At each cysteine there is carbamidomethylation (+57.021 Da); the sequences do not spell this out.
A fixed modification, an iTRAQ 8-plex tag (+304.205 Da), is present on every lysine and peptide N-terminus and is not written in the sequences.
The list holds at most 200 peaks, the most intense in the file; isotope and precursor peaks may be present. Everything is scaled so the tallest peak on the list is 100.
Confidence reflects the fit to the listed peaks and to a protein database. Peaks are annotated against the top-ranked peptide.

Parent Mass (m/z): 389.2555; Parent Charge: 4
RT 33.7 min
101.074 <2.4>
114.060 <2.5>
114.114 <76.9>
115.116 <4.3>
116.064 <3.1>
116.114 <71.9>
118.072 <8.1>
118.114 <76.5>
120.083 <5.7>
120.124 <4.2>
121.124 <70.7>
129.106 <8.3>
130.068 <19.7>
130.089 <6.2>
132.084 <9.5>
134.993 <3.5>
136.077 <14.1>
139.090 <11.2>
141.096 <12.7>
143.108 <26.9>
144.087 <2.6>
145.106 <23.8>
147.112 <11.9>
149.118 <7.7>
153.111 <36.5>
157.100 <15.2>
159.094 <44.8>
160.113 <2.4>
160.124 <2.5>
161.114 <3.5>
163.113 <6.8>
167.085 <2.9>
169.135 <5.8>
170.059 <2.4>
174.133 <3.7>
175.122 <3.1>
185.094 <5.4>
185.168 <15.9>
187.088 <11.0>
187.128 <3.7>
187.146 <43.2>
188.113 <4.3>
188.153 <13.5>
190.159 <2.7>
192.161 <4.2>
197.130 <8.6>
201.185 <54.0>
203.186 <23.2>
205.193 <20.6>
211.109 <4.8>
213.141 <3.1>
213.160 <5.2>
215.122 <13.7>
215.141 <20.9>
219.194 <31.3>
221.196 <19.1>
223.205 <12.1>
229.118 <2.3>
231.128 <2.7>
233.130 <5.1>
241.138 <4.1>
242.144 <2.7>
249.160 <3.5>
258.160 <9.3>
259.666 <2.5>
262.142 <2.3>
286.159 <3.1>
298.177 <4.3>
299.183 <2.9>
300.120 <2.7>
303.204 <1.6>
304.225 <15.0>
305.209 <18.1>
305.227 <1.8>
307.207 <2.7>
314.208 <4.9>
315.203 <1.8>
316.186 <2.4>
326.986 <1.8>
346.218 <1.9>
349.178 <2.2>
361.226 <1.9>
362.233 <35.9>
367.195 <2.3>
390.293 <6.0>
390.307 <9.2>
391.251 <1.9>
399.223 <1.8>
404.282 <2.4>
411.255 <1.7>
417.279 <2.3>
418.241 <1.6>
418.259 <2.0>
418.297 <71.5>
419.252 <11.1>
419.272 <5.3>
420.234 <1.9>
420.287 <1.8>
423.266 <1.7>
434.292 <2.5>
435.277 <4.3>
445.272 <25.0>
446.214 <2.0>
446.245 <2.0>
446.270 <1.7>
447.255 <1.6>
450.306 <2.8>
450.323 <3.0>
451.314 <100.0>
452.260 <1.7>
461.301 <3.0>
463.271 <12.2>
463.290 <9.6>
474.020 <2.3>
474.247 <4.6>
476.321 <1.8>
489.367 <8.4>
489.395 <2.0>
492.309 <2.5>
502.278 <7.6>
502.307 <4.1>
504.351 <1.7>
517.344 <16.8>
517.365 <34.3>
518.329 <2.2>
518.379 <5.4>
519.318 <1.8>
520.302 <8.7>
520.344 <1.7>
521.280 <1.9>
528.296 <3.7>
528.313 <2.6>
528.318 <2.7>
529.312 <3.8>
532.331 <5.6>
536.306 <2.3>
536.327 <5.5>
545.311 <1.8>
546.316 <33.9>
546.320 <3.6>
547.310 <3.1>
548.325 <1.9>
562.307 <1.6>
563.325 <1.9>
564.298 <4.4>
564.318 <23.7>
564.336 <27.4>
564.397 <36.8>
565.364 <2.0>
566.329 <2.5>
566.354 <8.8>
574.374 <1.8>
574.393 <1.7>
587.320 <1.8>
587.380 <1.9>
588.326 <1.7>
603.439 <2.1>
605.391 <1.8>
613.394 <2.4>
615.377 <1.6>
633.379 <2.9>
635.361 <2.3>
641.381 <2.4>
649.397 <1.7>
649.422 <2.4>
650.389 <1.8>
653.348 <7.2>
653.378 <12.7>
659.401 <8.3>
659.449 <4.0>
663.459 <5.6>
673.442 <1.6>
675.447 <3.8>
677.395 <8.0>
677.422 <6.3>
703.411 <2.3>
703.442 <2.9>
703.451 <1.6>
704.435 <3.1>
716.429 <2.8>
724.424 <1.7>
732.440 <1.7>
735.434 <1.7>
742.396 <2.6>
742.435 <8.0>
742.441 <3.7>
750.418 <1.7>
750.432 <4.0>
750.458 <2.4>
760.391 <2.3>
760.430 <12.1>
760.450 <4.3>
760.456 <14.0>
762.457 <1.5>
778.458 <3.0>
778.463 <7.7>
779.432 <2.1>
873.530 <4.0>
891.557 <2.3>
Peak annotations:
m/z 451.314: y1
m/z 114.114: reporter ion
m/z 118.114: reporter ion
m/z 116.114: reporter ion
m/z 564.397: y2
m/z 362.233: b1
m/z 564.336: b3
m/z 445.272: b2-H2O
m/z 463.290: b2
m/z 659.401: b4-H2O
m/z 778.463: b5
m/z 677.422: b4
m/z 663.459: y3
m/z 536.327: a3
m/z 314.208: internal-TLV
m/z 115.116: reporter ion
m/z 298.177: internal-TTI-H2O
m/z 760.450: b5-H2O
m/z 873.530: b6-H2O
m/z 546.320: b3-H2O
m/z 434.292: y1-NH3
m/z 316.186: internal-TTI
m/z 649.422: a4
m/z 891.557: b6
Best match: GTTITLVLK [99%]
Modifications: only the fixed ones | Calculated monoisotopic mass: 1553.0014 Da | Matched intensity: 29% | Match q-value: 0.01 | Protein: Histidine kinase/HSP90-like ATPase domain-containing protein (HSP90B1, A0ABI7Y6C6) | Location: 244-252 | Residues whose order the peaks leave open: none

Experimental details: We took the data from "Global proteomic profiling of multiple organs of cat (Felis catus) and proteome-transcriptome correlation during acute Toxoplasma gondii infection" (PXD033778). The sample was taken from Felis catus. The sample: time: 7 days post-infection. Digestion protease: trypsin. Which instrument? TripleTOF 5600.